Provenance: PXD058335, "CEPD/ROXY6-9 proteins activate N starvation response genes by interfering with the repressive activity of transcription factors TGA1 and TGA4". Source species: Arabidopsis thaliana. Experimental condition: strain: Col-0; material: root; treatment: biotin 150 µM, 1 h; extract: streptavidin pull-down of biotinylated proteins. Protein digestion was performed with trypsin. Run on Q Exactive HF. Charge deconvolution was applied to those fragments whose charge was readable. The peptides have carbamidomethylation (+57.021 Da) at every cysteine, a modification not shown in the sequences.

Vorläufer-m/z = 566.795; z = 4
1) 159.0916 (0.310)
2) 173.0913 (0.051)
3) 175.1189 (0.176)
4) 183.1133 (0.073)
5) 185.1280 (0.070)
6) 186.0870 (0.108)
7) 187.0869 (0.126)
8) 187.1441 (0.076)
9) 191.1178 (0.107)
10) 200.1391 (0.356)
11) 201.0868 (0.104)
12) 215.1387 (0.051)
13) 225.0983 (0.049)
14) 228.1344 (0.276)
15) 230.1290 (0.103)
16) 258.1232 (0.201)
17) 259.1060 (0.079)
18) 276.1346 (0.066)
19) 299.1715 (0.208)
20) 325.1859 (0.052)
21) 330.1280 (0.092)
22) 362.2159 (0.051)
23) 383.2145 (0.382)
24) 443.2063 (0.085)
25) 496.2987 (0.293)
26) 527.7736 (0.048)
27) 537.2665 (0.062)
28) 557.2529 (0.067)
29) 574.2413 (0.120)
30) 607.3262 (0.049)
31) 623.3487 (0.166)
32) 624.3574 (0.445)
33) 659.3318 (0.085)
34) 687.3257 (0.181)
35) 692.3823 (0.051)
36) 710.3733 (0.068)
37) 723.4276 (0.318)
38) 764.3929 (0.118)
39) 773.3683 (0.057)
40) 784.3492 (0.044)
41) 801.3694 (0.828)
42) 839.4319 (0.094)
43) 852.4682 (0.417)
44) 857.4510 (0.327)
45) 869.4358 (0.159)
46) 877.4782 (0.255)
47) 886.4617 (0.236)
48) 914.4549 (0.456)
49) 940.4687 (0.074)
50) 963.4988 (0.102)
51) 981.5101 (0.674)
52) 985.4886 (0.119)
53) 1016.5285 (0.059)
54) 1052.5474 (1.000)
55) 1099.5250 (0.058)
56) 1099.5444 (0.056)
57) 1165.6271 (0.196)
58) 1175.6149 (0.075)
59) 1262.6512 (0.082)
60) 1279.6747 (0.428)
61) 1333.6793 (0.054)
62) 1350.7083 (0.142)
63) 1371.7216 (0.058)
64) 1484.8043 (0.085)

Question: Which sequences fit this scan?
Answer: AFSHMLNLANLAEEVQIAHR, 0.99

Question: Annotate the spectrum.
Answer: internal AE-CO (173.0913) | y1 (175.1189) | internal LA (185.1280) | internal AN (186.0870) | a2 (191.1178) | internal LN-CO (200.1391) | internal AE (201.0868) | internal SH (225.0983) | internal LN (228.1344) | internal NLA (299.1715) | internal AEE (330.1280) | y6++ (362.2159) | y3 (383.2145) | b4 (443.2063) | y4 (496.2987) | b5 (574.2413) | y5-NH3 (607.3262) | y5 (624.3574) | a6 (659.3318) | b6 (687.3257) | y6 (723.4276) | b7-NH3 (784.3492) | b7 (801.3694) | y7 (852.4682) | a8 (886.4617) | b8 (914.4549) | y8-H2O (963.4988) | y8 (981.5101) | b9 (985.4886) | y9 (1052.5474) | b10 (1099.5444) | y10 (1165.6271) | y11-NH3 (1262.6512) | y11 (1279.6747) | y12-NH3 (1333.6793) | y12 (1350.7083)

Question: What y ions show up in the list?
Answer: y1, y3, y4, y5, y6, y7, y8, y9, y10, y11 and y12.

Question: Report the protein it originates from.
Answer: Phosphoenolpyruvate carboxylase 3 (PPC3, Q84VW9), residues 97 to 116; number of other genes with the same peptide: 1.

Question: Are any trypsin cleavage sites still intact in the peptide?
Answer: None were missed.

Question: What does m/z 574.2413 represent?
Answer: At m/z 574.2413: b5, corresponding to the first 5 residues (AFSHM), charge 1+.